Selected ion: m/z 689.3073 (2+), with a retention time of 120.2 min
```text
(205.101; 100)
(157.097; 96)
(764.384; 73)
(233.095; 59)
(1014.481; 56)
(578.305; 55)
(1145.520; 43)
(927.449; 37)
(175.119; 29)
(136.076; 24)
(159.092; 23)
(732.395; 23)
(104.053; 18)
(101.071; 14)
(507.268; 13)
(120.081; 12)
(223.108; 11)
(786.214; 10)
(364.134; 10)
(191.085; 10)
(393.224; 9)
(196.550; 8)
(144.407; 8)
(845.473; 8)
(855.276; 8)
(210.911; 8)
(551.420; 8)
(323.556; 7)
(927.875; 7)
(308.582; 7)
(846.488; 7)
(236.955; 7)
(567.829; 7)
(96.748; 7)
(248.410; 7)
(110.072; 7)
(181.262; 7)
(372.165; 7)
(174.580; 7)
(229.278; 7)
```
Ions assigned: y1 +R 175.119, y3 +FA 393.224, y4 +N 507.268, y5 +A 578.305, y6 +W 764.384, y7 +Y 927.449, y8 +S 1014.481, y9 +M 1145.520, b2 +TM 233.095, b3 +M 364.134, a2 205.101, internal-WAN 372.165, immonium M 104.053, immonium F 120.081, immonium Y 136.076, immonium W 159.092
Rank 1: TMMSYWANFAR
Assignment confidence: 0.99
Elemental formula: C62H88N16O16S2 | Precursor mass error: -0.4 ppm | Matched intensity: 66% | Backbone bonds with an ion: 8 of 10 | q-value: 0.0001 | Residues the ladder does not order: T1-M2, F9-A10

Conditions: Biological source: Sparus aurata. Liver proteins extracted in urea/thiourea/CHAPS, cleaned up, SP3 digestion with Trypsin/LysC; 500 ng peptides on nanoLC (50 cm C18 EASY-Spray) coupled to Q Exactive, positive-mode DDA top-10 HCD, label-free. Sample conditions: material: liver; trial: overcrowding; time: 54 days. Digest: trypsin. Measurements were performed with Q Exactive as the instrument.